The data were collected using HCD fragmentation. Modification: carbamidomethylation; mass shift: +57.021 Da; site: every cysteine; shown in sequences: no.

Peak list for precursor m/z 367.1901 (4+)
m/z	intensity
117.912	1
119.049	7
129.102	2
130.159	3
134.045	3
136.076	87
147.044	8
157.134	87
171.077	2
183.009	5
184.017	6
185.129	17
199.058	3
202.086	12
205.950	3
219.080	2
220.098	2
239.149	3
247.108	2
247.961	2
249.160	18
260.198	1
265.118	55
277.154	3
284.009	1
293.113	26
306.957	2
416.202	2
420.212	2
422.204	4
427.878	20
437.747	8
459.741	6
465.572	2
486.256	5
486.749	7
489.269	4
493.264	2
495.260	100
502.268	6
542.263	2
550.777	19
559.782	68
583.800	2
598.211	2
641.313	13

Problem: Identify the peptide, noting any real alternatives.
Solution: ALYEAGERRKGTD (0.99)

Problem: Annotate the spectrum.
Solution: 134.045 [y1] | 136.076 [imm(Y)] | 157.134 [a2] | 185.129 [b2] | 249.160 [internal-LY-CO] | 265.118 [internal-YE-CO] | 277.154 [internal-LY] | 293.113 [internal-YE] | 420.212 [y4] | 427.878 [y11+++] | 459.741 [y8++] | 465.572 [y12+++] | 486.256 [y9-H2O++] | 486.749 [y9-NH3++] | 495.260 [y9++] | 550.777 [y10-H2O++] | 559.782 [y10++] | 641.313 [y11++]

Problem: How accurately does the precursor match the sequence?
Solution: Since the calculated m/z is 367.1903, the error works out to -0.6 ppm.

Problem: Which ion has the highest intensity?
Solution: Identity of m/z 495.260: y9++ - the last 9 residues (AGERRKGTD), charge 2+.

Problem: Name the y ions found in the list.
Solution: y1, y4, y8, y9, y10, y11 and y12.